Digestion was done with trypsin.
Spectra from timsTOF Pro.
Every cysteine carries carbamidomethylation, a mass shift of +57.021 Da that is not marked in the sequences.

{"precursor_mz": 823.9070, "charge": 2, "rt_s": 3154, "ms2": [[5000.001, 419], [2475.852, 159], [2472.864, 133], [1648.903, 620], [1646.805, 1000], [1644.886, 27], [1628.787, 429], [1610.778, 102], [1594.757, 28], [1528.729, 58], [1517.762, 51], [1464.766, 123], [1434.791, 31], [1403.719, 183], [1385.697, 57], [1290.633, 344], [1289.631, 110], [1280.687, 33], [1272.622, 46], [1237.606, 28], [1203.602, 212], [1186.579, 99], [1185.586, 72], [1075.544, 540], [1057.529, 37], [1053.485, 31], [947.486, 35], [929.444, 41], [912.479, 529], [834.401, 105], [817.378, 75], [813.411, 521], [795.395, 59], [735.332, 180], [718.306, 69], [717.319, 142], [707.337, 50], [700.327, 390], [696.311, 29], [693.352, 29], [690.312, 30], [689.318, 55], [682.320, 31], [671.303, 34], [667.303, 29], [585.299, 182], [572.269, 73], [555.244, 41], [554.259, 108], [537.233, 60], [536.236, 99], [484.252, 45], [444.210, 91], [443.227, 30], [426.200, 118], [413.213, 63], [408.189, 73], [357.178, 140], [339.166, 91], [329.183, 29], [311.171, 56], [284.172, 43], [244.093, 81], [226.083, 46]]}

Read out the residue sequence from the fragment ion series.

The precursor's neutral mass is 1645.799 Da, given m/z 823.9070 and charge 2+.

From a start of water plus a proton (19.018), the y ions read from the C-terminal end:
y2 284.172: +265.154 = a gap that could be H + K
y3 413.213: +129.041 = E
y4 484.252: +71.039 = A
y5 585.299: +101.047 = T
y6 700.327: +115.028 = D
y7 813.411: +113.084 = L/I
y8 912.479: +99.068 = V
y9 1075.544: +163.065 = Y
y10 1203.602: +128.058 = Q
y11 1290.633: +87.031 = S
y12 1403.719: +113.086 = L/I
y13 1517.762: +114.043 = N
Step from the final y ion to the whole peptide (MH+): 129.04 = E

Start at 1.007 (a proton) and follow the b series from the N-terminus:
b2 244.093: +243.086 = a gap that could be D + Q, or E + N, or G + W
b3 357.178: +113.085 = L/I
b4 444.210: +87.032 = S
b5 572.269: +128.059 = Q
b6 735.332: +163.063 = Y
b7 834.401: +99.069 = V
b8 947.486: +113.085 = L/I

What the steps support is ENLSQYVLDTAE{265.154}; they leave the rest open. Leu and Ile weigh the same, so both are written L.

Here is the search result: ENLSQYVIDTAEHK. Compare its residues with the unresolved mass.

Gap 265.154 -> HK (265.154)
Total: 1645.795 Da calculated, 1645.799 Da from the precursor.

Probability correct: 0.99
Fragment assignments: 226.083 b(2)-H2O | 244.093 b(2) | 284.172 y(2) | 329.183 a(3) | 339.166 b(3)-H2O | 357.178 b(3) | 413.213 y(3) | 426.200 b(4)-H2O | 443.227 int(NLSQ) | 444.210 b(4) | 484.252 y(4) | 554.259 b(5)-H2O | 555.244 b(5)-NH3 | 572.269 b(5) | 585.299 y(5) | 682.320 y(6)-H2O | 693.352 y(12)-H2O^2 | 700.327 y(6) | 707.337 a(6) | 717.319 b(6)-H2O | 718.306 b(6)-NH3 | 735.332 b(6) | 795.395 y(7)-H2O | 813.411 y(7) | 817.378 b(7)-NH3 | 834.401 b(7) | 912.479 y(8) | 947.486 b(8) | 1057.529 y(9)-H2O | 1075.544 y(9) | 1185.586 y(10)-H2O | 1186.579 y(10)-NH3 | 1203.602 y(10) | 1272.622 y(11)-H2O | 1290.633 y(11) | 1385.697 y(12)-H2O | 1403.719 y(12) | 1517.762 y(13) | 1646.805 p